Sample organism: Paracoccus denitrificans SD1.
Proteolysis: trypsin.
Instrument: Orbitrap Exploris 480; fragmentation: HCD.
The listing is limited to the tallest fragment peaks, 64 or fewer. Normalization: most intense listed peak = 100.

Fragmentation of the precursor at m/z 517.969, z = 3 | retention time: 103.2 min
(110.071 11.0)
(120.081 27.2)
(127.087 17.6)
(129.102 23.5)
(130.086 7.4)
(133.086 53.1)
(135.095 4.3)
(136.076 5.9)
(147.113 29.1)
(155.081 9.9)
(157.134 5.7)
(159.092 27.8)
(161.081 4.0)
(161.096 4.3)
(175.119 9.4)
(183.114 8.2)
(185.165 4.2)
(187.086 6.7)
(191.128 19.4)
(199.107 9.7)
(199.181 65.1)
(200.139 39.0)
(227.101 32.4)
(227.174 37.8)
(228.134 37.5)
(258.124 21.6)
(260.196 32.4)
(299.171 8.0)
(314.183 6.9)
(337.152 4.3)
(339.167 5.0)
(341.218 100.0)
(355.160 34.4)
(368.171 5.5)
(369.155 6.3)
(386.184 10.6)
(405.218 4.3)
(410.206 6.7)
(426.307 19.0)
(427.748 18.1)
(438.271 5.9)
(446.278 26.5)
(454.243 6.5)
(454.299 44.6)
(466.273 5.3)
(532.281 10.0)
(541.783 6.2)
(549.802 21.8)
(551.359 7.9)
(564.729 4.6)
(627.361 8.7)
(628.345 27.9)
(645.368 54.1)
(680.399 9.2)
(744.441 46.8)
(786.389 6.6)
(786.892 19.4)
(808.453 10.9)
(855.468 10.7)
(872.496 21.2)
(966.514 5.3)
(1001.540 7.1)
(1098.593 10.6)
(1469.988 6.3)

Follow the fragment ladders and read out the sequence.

The neutral mass calculated from the precursor m/z 517.969 and charge 3+ is 1550.885 Da.

y fragments, read from the C-terminus, starting with one water and one proton (19.018):
y1 147.113: +128.095 = K
y2 260.196: +113.083 = L/I
y3 446.278: +186.082 = W
y5 645.368: +199.090 = a gap consistent with A + Q
y6 744.441: +99.073 = V
y7 872.496: +128.055 = Q
y8 1001.540: +129.044 = E
y9 1098.593: +97.053 = P
MH+ - last y ion: 453.30 = a gap, left open

b ladder from the N-terminus, baseline proton = 1.007:
b2 227.174: +226.167 = a mass that would fit L/I + L/I
b3 341.218: +114.044 = N
b4 454.299: +113.081 = L/I
b5 551.359: +97.060 = P
b6 680.399: +129.040 = E
b7 808.453: +128.054 = Q

What the steps support is <gap 226.167>NLPEQV<gap 199.090>WLK; they leave the rest open. I and L are not distinguished.

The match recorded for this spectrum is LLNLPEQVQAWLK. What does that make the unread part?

- LL: calculated 226.168, observed 226.167
- QA: calculated 199.096, observed 199.090
Peptide mass: 1550.882 Da (calculated).

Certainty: firm
Identified fragments: y1-H2O = 129.102; y1-NH3 = 130.086; y1 = 147.113; imm(W) = 159.092; internal PE-CO = 199.107; a2 = 199.181; internal LN-CO = 200.139; internal PE = 227.101; b2 = 227.174; internal LN = 228.134; internal AW = 258.124; y2 = 260.196; internal VQA = 299.171; internal PEQ-H2O = 337.152; b3 = 341.218; internal PEQ = 355.160; internal QAW = 386.184; a4 = 426.307; internal LNLP = 438.271; y3 = 446.278; b4 = 454.299; y9++ = 549.802; b5 = 551.359; y5-NH3 = 628.345; y5 = 645.368; b6 = 680.399; y6 = 744.441; b7 = 808.453; y7-NH3 = 855.468; y7 = 872.496; y8 = 1001.540; y9 = 1098.593